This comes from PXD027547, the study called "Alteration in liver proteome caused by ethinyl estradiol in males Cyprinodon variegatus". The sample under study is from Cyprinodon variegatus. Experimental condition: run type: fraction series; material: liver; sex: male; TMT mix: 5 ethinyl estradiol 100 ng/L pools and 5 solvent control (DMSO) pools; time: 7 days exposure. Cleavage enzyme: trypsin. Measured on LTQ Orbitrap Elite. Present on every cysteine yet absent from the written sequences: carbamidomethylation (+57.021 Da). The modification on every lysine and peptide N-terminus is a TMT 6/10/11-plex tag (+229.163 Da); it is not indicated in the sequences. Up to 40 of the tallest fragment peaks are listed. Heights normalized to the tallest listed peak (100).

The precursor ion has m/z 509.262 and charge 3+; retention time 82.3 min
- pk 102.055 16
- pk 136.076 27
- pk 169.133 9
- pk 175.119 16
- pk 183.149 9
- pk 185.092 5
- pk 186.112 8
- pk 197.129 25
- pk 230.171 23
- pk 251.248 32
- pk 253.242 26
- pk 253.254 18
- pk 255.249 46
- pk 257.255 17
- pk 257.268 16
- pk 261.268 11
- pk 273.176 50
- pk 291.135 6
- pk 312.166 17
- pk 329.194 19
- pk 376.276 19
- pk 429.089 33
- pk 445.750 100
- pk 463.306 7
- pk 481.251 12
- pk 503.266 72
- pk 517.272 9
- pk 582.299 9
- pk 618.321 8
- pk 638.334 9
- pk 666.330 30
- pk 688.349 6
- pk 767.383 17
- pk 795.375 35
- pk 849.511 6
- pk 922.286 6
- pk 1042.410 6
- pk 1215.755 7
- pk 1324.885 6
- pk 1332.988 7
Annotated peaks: {"Imm-E": 102.055, "Imm-Y": 136.076, "y1": 175.119, "tag ion": 230.171, "y3-NH3": 312.166, "y3": 329.194, "b3": 503.266, "y5": 517.272, "y6": 618.321, "a4": 638.334, "b4": 666.330, "a5": 767.383, "b5": 795.375}
Candidates, best first: {"TGDYELTSTPGR": "99%"}
PTMs: only the fixed ones; Molecular formula: C62[13C]4H105N16[15N]O24; Theoretical neutral mass: 1524.7623 Da; Share of listed intensity explained: 37%; From protein: Protein AMBP (A0A3Q2E1V6); Protein positions: 96-107; Species: Cyprinodon variegatus; Precursor neutral mass: 1524.764 Da